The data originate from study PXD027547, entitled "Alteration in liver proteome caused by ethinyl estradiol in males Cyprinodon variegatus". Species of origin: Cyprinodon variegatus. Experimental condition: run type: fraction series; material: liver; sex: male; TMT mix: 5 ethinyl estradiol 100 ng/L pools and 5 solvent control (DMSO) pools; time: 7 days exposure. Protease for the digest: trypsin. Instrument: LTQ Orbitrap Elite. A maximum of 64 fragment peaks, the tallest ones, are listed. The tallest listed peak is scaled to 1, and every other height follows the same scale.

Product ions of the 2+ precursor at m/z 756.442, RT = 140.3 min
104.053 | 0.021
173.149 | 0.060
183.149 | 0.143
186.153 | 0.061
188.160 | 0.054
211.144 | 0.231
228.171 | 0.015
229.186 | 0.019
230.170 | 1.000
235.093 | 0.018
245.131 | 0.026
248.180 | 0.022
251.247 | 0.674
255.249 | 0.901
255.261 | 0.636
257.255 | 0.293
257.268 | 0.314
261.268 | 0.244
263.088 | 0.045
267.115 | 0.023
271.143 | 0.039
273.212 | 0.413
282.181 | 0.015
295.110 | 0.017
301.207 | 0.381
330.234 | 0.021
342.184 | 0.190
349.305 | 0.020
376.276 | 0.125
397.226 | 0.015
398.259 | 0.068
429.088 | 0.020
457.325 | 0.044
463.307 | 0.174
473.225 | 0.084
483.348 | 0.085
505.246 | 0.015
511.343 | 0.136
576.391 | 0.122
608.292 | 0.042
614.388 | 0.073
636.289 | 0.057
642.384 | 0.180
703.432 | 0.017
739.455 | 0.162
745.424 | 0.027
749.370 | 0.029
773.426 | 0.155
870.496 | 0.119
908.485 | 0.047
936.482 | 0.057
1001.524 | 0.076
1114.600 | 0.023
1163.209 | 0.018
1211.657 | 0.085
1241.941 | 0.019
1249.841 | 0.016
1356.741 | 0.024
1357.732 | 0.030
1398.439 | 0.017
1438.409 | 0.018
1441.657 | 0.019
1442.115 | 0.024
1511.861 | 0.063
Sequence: [TMT6plex]-APLMMYISK[TMT6plex], high
Modified residues: a TMT 6/10/11-plex tag on the N-terminus and a TMT 6/10/11-plex tag on K9
Backbone bonds with an ion: 8 of 8
Neutral mass: 1510.869 Da
Order taken from the database: none
Fragment assignments: whole tag 230.17; a1 273.21; b1 301.21; int. PLM 342.18; b4 642.38; y2 463.31; y4 739.46; b5 773.43; b3 511.34; y1 376.28; y3 576.39; y5 870.50; a3 483.35; int. PLMM 473.23; a4 614.39; b2 398.26; int. PLMMY 636.29; b6 936.48; int. PLMMYI 749.37; Imm-M 104.05